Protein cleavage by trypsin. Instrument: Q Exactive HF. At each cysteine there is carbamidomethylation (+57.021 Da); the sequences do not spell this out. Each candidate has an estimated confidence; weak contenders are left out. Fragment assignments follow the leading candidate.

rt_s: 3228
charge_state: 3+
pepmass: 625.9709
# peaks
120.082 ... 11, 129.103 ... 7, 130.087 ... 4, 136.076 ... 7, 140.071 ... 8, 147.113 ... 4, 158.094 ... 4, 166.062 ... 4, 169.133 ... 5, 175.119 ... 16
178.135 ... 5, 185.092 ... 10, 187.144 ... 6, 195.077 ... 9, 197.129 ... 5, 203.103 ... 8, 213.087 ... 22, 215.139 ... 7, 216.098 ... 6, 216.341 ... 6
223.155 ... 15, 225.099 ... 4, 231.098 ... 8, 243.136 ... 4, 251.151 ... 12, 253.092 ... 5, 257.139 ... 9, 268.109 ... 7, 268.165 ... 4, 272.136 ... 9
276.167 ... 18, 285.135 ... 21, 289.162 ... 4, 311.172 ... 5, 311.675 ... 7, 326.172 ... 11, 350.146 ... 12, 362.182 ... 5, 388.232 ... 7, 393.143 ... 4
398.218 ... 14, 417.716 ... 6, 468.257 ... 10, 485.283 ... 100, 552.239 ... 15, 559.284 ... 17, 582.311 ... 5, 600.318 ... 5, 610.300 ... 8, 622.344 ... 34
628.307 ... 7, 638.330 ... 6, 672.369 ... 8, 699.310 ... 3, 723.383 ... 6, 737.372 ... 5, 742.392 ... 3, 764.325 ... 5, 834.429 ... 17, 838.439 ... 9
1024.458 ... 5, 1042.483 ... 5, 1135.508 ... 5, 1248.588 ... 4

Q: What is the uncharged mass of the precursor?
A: Neutral mass = 3 × (m/z − 1.00728) = 1874.891 Da.

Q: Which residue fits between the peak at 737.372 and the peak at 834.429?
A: Spacing 97.057 -> proline (P), residue mass 97.053.

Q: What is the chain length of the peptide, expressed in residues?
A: 16 amino acid residues.

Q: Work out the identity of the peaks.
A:
| m/z | ion |
|---|---|
| 175.119 | y(1)+ |
| 289.162 | y(2)+ |
| 388.232 | y(3)+ |
| 485.283 | y(4)+ |
| 622.344 | y(5)+ |
| 311.675 | y(5)++ |
| 737.372 | y(6)+ |
| 834.429 | y(7)+ |
| 417.716 | y(7)++ |
| 1135.508 | y(10)+ |
| 1248.588 | y(11)+ |
| 231.098 | b(2)+ |
| 628.307 | b(5)+ |
| 1042.483 | b(9)+ |
| 158.094 | y(1)-NH3+ |
| 272.136 | y(2)-NH3+ |
| 468.257 | y(4)-NH3+ |
| 213.087 | b(2)-H2O+ |
| 326.172 | b(3)-H2O+ |
| 610.300 | b(5)-H2O+ |
| 723.383 | b(6)-H2O+ |
| 203.103 | a(2)+ |
| 600.318 | a(5)+ |
| 169.133 | PV-CO internal |
| 187.144 | TI-CO internal |
| 197.129 | PV internal |
| 215.139 | TI internal |
| 223.155 | HI-CO internal |
| 225.099 | DH-CO internal |
| 243.136 | IE internal |
| 251.151 | HI internal |
| 253.092 | DH internal |
| 257.139 | FH-CO internal |
| 285.135 | FH internal |
| 311.172 | PVN internal |
| 350.146 | PDH internal |
| 398.218 | IFH internal |
| 120.082 | imm F |

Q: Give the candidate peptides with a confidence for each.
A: ETIFHIEGDPDHPVNR [near certain]

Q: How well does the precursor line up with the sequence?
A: By calculation the m/z is 625.9710, which means an error of -0.1 ppm.